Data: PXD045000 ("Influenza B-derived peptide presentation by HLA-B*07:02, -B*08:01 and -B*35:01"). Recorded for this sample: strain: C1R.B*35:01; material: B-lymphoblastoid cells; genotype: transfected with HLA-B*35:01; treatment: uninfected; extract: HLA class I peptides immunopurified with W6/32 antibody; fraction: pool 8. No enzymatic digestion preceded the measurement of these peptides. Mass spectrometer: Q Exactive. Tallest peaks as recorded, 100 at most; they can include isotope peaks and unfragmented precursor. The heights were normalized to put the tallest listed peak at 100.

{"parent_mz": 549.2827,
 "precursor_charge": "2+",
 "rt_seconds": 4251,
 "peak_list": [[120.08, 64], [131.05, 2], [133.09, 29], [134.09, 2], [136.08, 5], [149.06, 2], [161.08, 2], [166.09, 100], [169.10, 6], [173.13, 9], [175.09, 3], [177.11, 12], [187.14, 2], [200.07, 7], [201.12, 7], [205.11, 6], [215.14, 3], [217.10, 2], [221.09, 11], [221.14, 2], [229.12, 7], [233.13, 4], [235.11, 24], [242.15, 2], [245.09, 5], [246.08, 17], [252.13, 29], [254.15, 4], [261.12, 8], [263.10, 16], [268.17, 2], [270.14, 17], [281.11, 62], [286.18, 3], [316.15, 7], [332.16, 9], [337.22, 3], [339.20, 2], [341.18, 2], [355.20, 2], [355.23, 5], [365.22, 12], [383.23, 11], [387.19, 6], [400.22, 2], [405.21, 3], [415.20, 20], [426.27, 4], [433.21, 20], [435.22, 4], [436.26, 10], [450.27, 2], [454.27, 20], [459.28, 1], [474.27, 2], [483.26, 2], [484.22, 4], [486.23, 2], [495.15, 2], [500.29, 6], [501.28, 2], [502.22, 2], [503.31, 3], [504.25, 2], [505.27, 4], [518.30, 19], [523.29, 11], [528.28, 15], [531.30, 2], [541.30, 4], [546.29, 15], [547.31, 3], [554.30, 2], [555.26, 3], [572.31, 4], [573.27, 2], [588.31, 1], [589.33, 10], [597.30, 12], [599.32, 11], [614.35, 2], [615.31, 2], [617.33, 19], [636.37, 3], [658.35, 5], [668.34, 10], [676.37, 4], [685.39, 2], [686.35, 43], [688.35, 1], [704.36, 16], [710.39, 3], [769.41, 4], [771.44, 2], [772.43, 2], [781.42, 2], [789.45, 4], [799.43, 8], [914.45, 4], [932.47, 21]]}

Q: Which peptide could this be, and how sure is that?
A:
  YPATIASIDF - 0.98

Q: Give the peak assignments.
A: y_1 = 166.09, y_2 = 281.11, b_2 = 261.12, b_3 = 332.16, b_4 = 433.21, b_5 = 546.29, b_6 = 617.33, b_7 = 704.36, b_9 = 932.47, y_2-H2O = 263.10, b_4-H2O = 415.20, b_5-H2O = 528.28, b_6-H2O = 599.32, b_7-H2O = 686.35, b_8-H2O = 799.43, b_9-H2O = 914.45, a_2 = 233.13, a_4 = 405.21, a_5 = 518.30, a_6 = 589.33, a_7 = 676.37, int PA = 169.10, int SI-CO = 173.13, int TI-CO = 187.14, int SI = 201.12, int TI = 215.14, int ID = 229.12, int PAT-H2O = 252.13, int ATI-H2O = 268.17, int PAT = 270.14, int ATI = 286.18, int SID = 316.15, int PATI = 383.23, int ASID = 387.19, int PATIA = 454.27, int PATIAS = 541.30, Imm-Y = 136.08

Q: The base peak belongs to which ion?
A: For m/z 166.09, the assignment is y_1: the last residue (F), charge 1+.

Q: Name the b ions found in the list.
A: b2, b3, b4, b5, b6, b7 and b9.

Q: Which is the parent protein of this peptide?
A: Survival motor neuron protein (SMN1, Q16637), residues 109 to 118.

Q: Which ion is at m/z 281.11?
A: m/z 281.11 represents y_2, namely the last 2 residues (DF), charge 1+.